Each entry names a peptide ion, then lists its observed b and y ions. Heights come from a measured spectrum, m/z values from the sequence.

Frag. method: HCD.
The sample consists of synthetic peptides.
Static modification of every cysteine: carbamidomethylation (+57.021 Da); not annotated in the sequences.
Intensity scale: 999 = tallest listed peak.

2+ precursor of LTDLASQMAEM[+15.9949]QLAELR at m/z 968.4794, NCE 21
[175.119,468] y1
[288.203,646] y2
[330.166,350] b3
[417.246,769] y3
[443.250,230] b4
[488.283,758] y4
[514.287,498] b5
[601.367,248] y5
[668.323,40] y11++
[711.839,54] y12++
[747.358,107] y13++
[803.900,115] y14++
[860.418,448] b8
[861.413,242] y15++
[876.461,439] y7
[911.937,34] y16++
[931.455,275] b9
[1005.503,619] y8
[1060.498,185] b10
[1076.541,999] y9
[1207.581,943] y10
[1335.640,487] y11
[1422.672,827] y12
[1448.676,230] b13
[1493.709,344] y13
[1519.713,224] b14
[1648.756,191] b15
[1761.840,96] b16

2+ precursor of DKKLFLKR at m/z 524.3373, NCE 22
[175.119,284] y1
[244.129,205] b2
[372.224,150] b3
[402.776,155] y6++
[466.824,999] y7++
[485.308,267] b4
[676.450,211] y5
[804.545,273] y6
[873.556,152] b7

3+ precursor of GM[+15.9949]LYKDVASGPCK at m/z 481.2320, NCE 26
[147.113,53] y1
[205.064,112] b2
[231.112,13] y4++
[274.628,73] y5++
[307.143,13] y2
[310.147,15] y6++
[318.148,42] b3
[362.670,30] b6++
[404.196,130] y3
[412.205,33] b7++
[447.723,14] b8++
[461.218,157] y4
[481.242,999] y9++
[491.239,9] b9++
[548.250,439] y5
[562.774,78] y10++
[619.316,302] y11++
[724.333,127] b6
[823.402,130] b7
[833.382,43] y8
[894.439,39] b8

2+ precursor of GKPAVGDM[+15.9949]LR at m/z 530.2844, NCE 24
[175.119,4] y1
[186.124,223] b2
[283.176,7] b3
[288.203,2] y2
[354.214,13] b4
[435.238,11] y3
[437.726,999] y8++
[453.282,39] b5
[501.774,3] y9++
[510.303,2] b6
[550.265,11] y4
[607.287,112] y5
[625.330,8] b7
[706.355,71] y6
[777.392,46] y7
[874.445,447] y8

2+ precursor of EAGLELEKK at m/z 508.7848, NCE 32
[147.113,332] y1
[201.087,190] b2
[258.108,140] b3
[275.208,680] y2
[323.692,36] y5++
[371.193,33] b4
[380.234,139] y6++
[404.250,233] y3
[408.745,508] y7++
[444.263,366] y8++
[517.334,636] y4
[613.319,29] b6
[646.377,999] y5
[742.362,11] b7
[759.461,138] y6
[816.483,890] y7
[870.457,78] b8
[887.520,130] y8

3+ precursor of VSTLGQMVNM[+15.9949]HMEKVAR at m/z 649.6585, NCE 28
[175.119,77] y1
[187.108,153] b2
[288.155,34] b3
[566.273,105] y9++
[586.320,26] b6
[615.808,129] y10++
[681.328,234] y11++
[745.357,178] y12++
[773.868,999] y13++
[830.410,264] y14++
[880.934,240] y15++
[924.450,185] y16++

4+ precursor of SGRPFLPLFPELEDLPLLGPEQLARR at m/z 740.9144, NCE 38
[145.061,3] b2
[175.119,231] y1
[215.138,59] y5+++
[301.162,149] b3
[329.687,69] b6++
[331.220,16] y2
[378.214,425] b7++
[398.215,21] b4
[402.257,12] y3
[417.251,11] y11+++
[434.756,68] b8++
[435.251,65] y7++
[463.762,87] y8++
[508.290,41] b9++
[515.341,9] y4
[520.304,66] y9++
[545.283,77] b5
[556.816,9] b10++
[576.846,37] y10++
[621.338,3] b11++
[625.372,660] y11++
[643.400,57] y5
[649.362,142] y17+++
[658.367,505] b6
[681.914,999] y12++
[739.428,294] y13++
[755.420,36] b7
[772.442,12] y6
[803.949,276] y14++
[860.491,459] y15++
[868.504,485] b8
[869.495,253] y7
[925.013,230] y16++
[926.517,79] y8
[973.539,612] y17++
[1015.572,337] b9
[1039.601,19] y9
[1047.073,44] y18++
[1103.615,7] y19++
[1152.141,4] y20++
[1152.685,13] y10
[1241.668,26] b11
[1249.738,38] y11
[1362.822,7] y12